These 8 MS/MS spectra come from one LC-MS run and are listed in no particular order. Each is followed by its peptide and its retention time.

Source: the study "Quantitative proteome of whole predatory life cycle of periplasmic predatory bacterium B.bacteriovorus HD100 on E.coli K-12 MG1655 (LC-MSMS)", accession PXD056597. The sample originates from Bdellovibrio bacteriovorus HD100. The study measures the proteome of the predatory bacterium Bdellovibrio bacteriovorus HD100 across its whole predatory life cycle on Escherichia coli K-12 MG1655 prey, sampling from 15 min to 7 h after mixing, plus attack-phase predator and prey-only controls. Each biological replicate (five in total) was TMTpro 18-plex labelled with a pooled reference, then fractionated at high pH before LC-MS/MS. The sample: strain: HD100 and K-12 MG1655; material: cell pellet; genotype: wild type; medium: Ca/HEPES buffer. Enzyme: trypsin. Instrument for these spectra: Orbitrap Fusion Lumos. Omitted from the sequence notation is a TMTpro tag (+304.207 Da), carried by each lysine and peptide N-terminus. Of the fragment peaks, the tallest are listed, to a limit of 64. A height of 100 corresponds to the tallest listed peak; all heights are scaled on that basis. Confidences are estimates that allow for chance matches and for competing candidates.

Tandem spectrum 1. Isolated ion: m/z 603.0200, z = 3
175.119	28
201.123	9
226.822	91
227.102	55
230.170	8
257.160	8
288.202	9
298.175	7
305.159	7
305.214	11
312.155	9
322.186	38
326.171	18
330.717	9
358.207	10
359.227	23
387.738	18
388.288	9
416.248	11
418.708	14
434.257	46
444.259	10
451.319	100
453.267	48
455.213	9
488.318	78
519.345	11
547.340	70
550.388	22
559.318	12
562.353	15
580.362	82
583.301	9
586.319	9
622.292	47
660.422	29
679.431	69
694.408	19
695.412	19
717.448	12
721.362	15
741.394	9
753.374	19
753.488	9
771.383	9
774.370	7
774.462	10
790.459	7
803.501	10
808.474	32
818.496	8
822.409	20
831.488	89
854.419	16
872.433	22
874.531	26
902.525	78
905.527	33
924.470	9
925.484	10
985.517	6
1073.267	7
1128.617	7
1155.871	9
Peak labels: y1 451.319, y2 580.362, y3 679.431, y4 808.474, y5 905.527, y5++ 453.267, b1 434.257, b2 547.340, b3 660.422, b4 717.448, b5 774.462, b6 831.488, b7 902.525, b9 1128.617, y2-H2O 562.353, y4-H2O 790.459, y5-H2O++ 444.259, a2 519.345, a7 874.531, PE internal 227.102, PEV internal 326.171, PEVE internal 455.213, cleaved tag 305.214
Matches:
* ELLGGGAPEVEK | 0.99
Apparently also in the isolation window: YDSTTLTVGAGDFR [z=3] - y1 175.119, y2 322.186, b2 583.301, y6 622.292, y7 721.362, b4 771.383, y8 822.409, b5 872.433, b6 985.517
Retention time: 65.2 min

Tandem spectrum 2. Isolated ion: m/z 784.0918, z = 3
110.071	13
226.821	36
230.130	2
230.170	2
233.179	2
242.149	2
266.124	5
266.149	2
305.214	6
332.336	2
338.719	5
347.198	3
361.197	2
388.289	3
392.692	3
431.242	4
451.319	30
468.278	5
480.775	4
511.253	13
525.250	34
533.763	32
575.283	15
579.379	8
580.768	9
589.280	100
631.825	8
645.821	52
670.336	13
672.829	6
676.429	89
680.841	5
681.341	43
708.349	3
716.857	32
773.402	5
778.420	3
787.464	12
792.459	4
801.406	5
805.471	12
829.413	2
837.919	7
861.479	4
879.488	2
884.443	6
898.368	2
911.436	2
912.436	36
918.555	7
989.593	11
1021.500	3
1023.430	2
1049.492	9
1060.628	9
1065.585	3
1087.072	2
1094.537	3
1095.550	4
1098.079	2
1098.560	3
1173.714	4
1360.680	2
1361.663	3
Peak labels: y1 451.319, y2 579.379, y3 676.429, y3++ 338.719, y4 805.471, y5 918.555, y6 989.593, y7 1060.628, y8 1173.714, b1 468.278, b3 670.336, b5 912.436, b6 1049.492, b6++ 525.250, b7++ 589.280, b8++ 645.821, b9 1361.663, b9++ 681.341, b10++ 716.857, b11++ 773.402, b12++ 837.919, y4-H2O 787.464, b7-NH3++ 580.768, b9-NH3++ 672.829, b10-NH3++ 708.349, b12-NH3++ 829.413, a5 884.443, a6 1021.500, prec-NH3+++ 778.420, QL internal 242.149, QH internal 266.124, H immonium 110.071, cleaved tag 305.214
Matches:
* YSDNQHQLAALEPQK | 0.99
Retention time: 56.0 min

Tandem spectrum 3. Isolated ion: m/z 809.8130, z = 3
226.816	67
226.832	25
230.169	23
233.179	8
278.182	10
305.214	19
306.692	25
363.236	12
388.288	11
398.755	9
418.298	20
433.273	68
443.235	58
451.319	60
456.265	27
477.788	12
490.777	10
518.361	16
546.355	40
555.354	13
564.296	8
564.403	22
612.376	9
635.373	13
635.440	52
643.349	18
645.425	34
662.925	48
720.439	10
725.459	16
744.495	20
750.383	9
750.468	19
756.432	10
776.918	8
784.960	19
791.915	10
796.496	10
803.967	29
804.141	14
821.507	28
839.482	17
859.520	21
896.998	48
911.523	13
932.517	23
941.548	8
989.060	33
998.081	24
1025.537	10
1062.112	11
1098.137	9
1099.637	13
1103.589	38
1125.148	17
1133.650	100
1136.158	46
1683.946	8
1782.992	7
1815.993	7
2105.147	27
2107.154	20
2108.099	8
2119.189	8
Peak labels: y1 451.319, y2 564.403, y3 635.440, y4 750.468, y5 821.507, y7++ 662.925, y8++ 720.439, y9++ 784.960, y10 1683.946, y11 1782.992, y12++ 941.548, y13++ 998.081, b1 433.273, b2 546.355, b3 645.425, b4 744.495, b5 859.520, b7 1103.589, b9++ 803.967, b10++ 839.482, b11++ 896.998, b12++ 932.517, b13++ 989.060, a2 518.361, prec-NH3+++ 804.141, cleaved tag 305.214
Matches:
* QIVVDEDAKADAIK | 0.99
Retention time: 62.9 min

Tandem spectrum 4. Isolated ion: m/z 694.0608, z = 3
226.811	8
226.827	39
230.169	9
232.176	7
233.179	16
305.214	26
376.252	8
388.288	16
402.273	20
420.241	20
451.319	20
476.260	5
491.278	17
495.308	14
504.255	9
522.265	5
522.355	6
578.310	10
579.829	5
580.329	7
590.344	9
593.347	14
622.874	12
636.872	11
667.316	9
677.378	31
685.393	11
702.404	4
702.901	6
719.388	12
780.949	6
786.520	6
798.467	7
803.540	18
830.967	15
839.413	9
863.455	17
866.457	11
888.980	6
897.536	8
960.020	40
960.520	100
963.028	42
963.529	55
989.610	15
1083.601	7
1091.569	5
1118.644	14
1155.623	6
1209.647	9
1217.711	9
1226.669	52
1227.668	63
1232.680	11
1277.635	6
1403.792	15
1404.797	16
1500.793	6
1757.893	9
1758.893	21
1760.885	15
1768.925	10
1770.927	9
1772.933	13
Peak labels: y4 803.540, y4++ 402.273, y6 989.610, y6++ 495.308, y7 1118.644, y8 1217.711, y9 1403.792, y9++ 702.404, y12++ 830.967, b1 420.241, b3 578.310, b4 677.378, b5 863.455, b7 1091.569, b9 1277.635, y4-NH3 786.520, cleaved tag 305.214, y9++ isotope 702.901, y9 isotope 1404.797
Matches:
* DTGVWVEGEPVKR | 0.99
Retention time: 57.6 min

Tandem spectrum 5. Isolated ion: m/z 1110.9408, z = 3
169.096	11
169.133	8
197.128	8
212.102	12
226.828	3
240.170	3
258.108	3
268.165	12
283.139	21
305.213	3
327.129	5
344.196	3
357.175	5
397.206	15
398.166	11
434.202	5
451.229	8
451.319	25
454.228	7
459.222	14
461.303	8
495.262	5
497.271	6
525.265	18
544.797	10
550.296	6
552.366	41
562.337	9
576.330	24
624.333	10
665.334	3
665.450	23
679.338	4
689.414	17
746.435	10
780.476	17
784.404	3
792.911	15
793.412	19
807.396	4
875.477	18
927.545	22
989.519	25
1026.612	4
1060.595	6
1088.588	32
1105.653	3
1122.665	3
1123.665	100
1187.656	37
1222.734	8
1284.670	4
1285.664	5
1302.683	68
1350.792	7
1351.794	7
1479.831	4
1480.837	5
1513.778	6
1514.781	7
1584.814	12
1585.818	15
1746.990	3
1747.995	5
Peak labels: y1 451.319, y2 552.366, y3 665.450, y4 780.476, y5 927.545, y6 1026.612, y7 1123.665, y7++ 562.337, y8 1222.734, y10 1350.792, y11 1479.831, y14 1746.990, b2 461.303, b3 576.330, b4 689.414, b5 746.435, b6 875.477, b7 989.519, b8 1088.588, b9 1187.656, b10 1302.683, b12 1513.778, b13 1584.814, y7-H2O 1105.653, b10-H2O 1284.670, b10-NH3 1285.664, a8 1060.595, AP internal 169.096, VP-CO internal 169.133, VP internal 197.128, PN internal 212.102, EGA internal 258.108, PAV internal 268.165, PNA internal 283.139, DPN internal 327.129, PVF internal 344.196, AVEG internal 357.175, PAVE internal 397.206, DPNA internal 398.166, PNAPA internal 451.229, PAVEG internal 454.228, PVFD internal 459.222, PAVEGA internal 525.265, PNAPAV internal 550.296, cleaved tag 305.213, y10 isotope 1351.794, y11 isotope 1480.837, b12 isotope 1514.781, b13 isotope 1585.818, y14 isotope 1747.995
Matches:
* GVDLGENVVDPNAPAVEGAVPVFDITK | 0.99
Retention time: 87.2 min

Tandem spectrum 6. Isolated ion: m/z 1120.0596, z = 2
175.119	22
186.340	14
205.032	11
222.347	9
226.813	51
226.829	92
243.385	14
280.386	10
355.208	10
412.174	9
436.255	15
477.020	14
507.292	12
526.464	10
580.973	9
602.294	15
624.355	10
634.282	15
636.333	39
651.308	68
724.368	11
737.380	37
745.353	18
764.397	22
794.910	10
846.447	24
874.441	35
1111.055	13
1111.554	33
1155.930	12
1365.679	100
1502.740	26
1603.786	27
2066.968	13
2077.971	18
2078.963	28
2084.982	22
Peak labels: y1 175.119, y5 651.308, y6 764.397, y11 1365.679, y12 1502.740, y13 1603.786, b1 436.255, b2 507.292, b3 636.333, b4 737.380, b5 874.441, b11++ 794.910, y5-NH3 634.282, a5 846.447, prec-H2O++ 1111.055, prec-NH3++ 1111.554, PYNQV internal 602.294
Matches:
* MAETHPYNQVIPYTDR | 0.99
Retention time: 56.8 min

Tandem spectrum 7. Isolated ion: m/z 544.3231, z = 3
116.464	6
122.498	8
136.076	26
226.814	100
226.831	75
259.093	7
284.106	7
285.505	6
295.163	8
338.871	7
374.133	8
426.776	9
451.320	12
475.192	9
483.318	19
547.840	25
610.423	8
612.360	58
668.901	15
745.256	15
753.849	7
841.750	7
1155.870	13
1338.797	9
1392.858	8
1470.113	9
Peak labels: y2 295.163, b2++ 426.776, b3++ 483.318, b4++ 547.840, b5++ 612.360, b6++ 668.901, Y immonium 136.076
Matches:
* DKIEELYL | 0.98
Retention time: 80.0 min

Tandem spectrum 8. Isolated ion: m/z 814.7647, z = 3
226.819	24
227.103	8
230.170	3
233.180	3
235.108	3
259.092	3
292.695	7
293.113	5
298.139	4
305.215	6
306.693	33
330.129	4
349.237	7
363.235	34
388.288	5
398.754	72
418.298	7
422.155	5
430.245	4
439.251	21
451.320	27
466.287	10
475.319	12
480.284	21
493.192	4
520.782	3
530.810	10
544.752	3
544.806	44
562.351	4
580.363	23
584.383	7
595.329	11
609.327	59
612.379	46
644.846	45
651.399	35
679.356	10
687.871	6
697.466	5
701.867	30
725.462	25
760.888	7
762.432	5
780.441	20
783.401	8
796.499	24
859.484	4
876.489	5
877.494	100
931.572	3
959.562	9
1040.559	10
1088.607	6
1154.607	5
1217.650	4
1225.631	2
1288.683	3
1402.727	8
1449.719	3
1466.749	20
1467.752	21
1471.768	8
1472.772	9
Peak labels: y1 451.320, y2 580.363, y3 651.399, y4 780.441, y5 877.494, y5++ 439.251, y6 1040.559, y6++ 520.782, y7 1154.607, y8 1225.631, b1 418.298, b2 475.319, b3 612.379, b3++ 306.693, b4 725.462, b4++ 363.235, b5 796.499, b5++ 398.754, b6 959.562, b6++ 480.284, b7 1088.607, b7++ 544.806, b8 1217.650, b8++ 609.327, b9 1288.683, b9++ 644.846, b10 1402.727, b10++ 701.867, b11++ 783.401, y2-H2O 562.351, y4-H2O 762.432, y5-H2O 859.484, y5-H2O++ 430.245, a3 584.383, a4 697.466, a6 931.572, PE internal 227.103, AY internal 235.108, EE internal 259.092, YE internal 293.113, PEA internal 298.139, EEA internal 330.129, YEE internal 422.155, AYEE internal 493.192, cleaved tag 305.215
Matches:
* IGHIAYEEANYPEAEK | 0.99
Retention time: 60.2 min